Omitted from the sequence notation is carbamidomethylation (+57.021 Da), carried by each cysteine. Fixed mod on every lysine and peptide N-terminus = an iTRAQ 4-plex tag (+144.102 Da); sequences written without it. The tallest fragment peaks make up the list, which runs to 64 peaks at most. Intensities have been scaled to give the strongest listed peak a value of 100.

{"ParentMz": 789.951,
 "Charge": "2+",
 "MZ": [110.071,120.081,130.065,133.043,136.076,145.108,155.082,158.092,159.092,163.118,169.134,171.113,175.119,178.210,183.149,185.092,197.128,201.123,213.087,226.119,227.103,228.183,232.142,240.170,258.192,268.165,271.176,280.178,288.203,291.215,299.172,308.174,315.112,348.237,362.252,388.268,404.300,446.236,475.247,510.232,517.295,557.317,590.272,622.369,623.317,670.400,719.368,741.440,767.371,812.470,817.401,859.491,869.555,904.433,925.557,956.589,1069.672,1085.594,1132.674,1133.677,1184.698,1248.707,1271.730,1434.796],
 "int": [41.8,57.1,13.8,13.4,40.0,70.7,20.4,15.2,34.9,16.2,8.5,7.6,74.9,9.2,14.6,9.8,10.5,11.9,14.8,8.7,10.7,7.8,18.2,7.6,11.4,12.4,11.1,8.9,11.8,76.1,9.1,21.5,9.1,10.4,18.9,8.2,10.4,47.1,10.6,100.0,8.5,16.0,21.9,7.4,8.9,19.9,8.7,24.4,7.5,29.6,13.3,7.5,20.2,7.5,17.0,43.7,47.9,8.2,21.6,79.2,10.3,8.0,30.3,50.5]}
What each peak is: 136.08 Imm-Y | 145.11 tag ion | 158.09 y1-NH3 | 175.12 y1 | 271.18 y2-NH3 | 280.18 a1 | 288.20 y2 | 299.17 internal LNA | 308.17 b1 | 510.23 b3 | 623.32 b4 | 767.37 b6 | 869.56 y8 | 956.59 y9 | 1069.67 y10 | 1184.70 y11 | 1271.73 y12
Best hit: YSDISGLNALLLR, very strong
Calculated mass: 1577.8899 Da | Share of listed intensity explained: 37% | Backbone bonds with an ion: 8 of 12 | Species: Mus musculus | Neutral mass: 1577.887 Da | Peptide ends: one end was not made by the enzyme | Order not shown by the fragments: L7-L11

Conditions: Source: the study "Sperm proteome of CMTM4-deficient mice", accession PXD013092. Sample source (organism): Mus musculus. Sample conditions: material: sperm; itraq mix: Cmtm4 knockout and wild type. Protease used: trypsin. Acquisition instrument: Q Exactive.